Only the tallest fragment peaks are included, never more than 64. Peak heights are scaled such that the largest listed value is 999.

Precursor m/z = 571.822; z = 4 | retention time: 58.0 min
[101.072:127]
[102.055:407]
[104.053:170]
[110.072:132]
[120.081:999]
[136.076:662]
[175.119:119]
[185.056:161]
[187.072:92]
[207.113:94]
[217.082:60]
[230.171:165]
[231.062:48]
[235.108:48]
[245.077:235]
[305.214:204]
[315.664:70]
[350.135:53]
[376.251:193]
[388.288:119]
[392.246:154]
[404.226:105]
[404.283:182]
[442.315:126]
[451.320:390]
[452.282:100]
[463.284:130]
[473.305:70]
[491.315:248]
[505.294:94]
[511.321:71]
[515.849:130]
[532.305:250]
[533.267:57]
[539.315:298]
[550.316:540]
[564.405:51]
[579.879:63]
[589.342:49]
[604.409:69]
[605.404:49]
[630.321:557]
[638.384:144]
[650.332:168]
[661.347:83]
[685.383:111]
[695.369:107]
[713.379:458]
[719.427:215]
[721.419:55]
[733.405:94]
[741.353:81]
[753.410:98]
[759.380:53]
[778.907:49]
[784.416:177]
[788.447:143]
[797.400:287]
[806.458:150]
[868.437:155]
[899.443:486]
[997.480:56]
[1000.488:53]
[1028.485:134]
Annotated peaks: y1 +K[+304.2071] = 451.32 | y2++ +K[+304.2071] = 442.32 | y3++ +F = 515.85 | y4++ +Q = 579.88 | b1 +[+304.2071]-S = 392.25 | b2 +F = 539.32 | b3 +V = 638.38 | b4 +D = 753.41 | b5 +D = 868.44 | b6 +E = 997.48 | a2 = 511.32 | Q immonium = 101.07 | E immonium = 102.06 | F immonium = 120.08 | cleaved tag = 305.21
Likeliest peptide: [+304.2071]-SFVDDEEQFK[+304.2071]K[+304.2071] [0.99]
Mods: a TMTpro tag on the N-terminus, a TMTpro tag on K10 and a TMTpro tag on K11
Molecular formula: C85[13C]21H165N17[15N]6O31
Theoretical neutral mass: 2283.2568 Da
Matched intensity: 30%
Bond coverage: 10 of 10
Measured neutral mass: 2283.259 Da
Order taken from the database: none

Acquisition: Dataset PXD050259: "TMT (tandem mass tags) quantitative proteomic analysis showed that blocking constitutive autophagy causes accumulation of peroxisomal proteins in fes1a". Origin (species): Arabidopsis thaliana. Sample conditions: material: seedlings; medium: MS solid medium. Peptides were generated by digestion with trypsin. Data were collected with HCD fragmentation on Q Exactive HF.